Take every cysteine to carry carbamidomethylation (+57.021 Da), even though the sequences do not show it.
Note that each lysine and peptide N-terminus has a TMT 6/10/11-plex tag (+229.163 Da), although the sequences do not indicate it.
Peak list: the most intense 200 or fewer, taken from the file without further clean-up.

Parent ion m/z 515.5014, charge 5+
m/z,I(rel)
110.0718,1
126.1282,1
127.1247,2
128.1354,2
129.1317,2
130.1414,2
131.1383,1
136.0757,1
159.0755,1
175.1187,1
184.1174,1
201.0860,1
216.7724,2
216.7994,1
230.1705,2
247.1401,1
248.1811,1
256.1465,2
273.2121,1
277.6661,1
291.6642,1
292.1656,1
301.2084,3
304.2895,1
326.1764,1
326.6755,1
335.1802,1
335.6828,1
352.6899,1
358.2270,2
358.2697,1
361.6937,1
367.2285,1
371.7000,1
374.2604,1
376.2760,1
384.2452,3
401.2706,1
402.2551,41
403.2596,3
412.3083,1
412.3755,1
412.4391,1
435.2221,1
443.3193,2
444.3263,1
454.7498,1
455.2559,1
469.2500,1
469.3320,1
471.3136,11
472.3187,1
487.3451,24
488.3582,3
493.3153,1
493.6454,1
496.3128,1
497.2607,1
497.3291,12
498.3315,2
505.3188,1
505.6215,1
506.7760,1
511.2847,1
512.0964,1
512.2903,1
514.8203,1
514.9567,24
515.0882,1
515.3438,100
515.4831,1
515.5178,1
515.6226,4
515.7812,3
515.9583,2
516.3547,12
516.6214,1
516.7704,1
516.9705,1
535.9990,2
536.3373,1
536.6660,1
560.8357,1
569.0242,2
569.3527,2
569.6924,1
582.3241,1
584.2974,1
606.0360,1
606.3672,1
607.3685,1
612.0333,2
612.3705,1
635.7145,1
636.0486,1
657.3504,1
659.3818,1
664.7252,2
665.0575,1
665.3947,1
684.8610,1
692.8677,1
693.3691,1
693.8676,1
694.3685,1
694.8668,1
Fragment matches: 110.07 immonium H, 126.13 tag reporter, 127.12 tag reporter, 128.14 tag reporter, 129.13 tag reporter, 130.14 tag reporter, 131.14 tag reporter, 184.12 b1^2+, 230.17 tag ion, 247.14 b3-H2O^2+, 256.15 b3^2+, 291.66 b4^2+, 292.17 b4^2+ M+1, 326.18 b5-H2O^2+, 326.68 b5-H2O^2+ M+1, 335.18 b5^2+, 335.68 b5^2+ M+1, 361.69 b6-H2O^2+, 367.23 b1, 376.28 y1, 435.22 b7^2+, 493.32 y6^3+, 493.65 y6^3+ M+1, 496.31 y4^2+, 511.28 b3, 512.10 precursor-NH3^5+, 512.29 b3 M+1, 536.00 y7^3+, 536.34 y7^3+ M+1, 560.84 y5^2+, 569.02 y8^3+, 582.32 b4, 612.03 y9^3+, 612.37 y9^3+ M+1, 635.71 y10^3+, 636.05 y10^3+ M+1, 664.73 y11^3+, 665.06 y11^3+ M+1, 665.39 y11^3+ M+2
Potential peptides:
* HSGASAEVQKEEEKK, very likely, 90%
PTMs: only the fixed ones; Chemical formula: C100[13C]16H193N25[15N]4O35; Calculated monoisotopic mass: 2572.4632 Da; Mass error: +2.9 ppm; Bond coverage: 11 of 14; Species: Rattus norvegicus

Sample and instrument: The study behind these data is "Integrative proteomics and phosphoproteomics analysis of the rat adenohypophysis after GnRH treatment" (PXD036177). Sampled organism(s): Rattus norvegicus. Sample conditions: material: adenohypophysis; multiplexed conditions: negative control and GnRH (gonadorelin) treated. Protease: trypsin. The instrument was Q Exactive HF, and the fragmentation method was HCD.